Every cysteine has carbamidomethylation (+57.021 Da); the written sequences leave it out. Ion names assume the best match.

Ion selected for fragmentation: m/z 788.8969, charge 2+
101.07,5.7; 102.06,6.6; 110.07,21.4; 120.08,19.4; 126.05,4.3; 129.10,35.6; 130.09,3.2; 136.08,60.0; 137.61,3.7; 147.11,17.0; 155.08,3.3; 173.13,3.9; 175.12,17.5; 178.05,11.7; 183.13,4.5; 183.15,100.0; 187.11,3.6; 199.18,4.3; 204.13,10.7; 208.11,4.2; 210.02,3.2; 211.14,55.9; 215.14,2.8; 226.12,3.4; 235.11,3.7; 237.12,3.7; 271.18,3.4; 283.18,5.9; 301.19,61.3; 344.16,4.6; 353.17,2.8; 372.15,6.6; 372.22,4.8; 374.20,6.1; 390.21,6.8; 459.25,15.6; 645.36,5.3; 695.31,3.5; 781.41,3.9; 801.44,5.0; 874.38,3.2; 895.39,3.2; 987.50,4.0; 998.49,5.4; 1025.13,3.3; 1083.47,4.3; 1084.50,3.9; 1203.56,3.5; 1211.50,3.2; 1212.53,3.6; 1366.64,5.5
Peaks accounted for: 102.06 [E immonium], 129.10 [y1-H2O], 130.09 [y1-NH3], 136.08 [Y immonium], 147.11 [y1], 155.08 [internal PG], 183.15 [a2], 187.11 [y2-NH3], 204.13 [y2], 211.14 [b2], 226.12 [internal APG], 283.18 [y3-H2O], 301.19 [y3], 372.22 [y4], 374.20 [b3], 459.25 [y5], 645.36 [y7], 801.44 [y9], 987.50 [y11], 1366.64 [y14]
Likeliest peptide: PIYTDGEGVSVSAPGK
Confidence: 99%
Elemental formula: C69H109N17O25
Monoisotopic mass: 1575.7781 Da
Mass error: +0.8 ppm
Backbone bonds with an ion: 10 of 15
Protein: Collagen alpha-1(XIV) chain (COL14A1, Q05707)
Protein positions: 810-825
Taxon: Homo sapiens
Precursor neutral mass: 1575.779 Da

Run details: The material is from Homo sapiens. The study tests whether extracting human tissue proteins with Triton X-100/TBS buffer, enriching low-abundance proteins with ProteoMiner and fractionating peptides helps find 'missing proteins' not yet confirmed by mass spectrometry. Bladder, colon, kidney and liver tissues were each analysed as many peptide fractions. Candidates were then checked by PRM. Experimental condition: material: colon tissue; method: LC-MS/MS, Q Exactive HF. Ion dissociation was performed by HCD.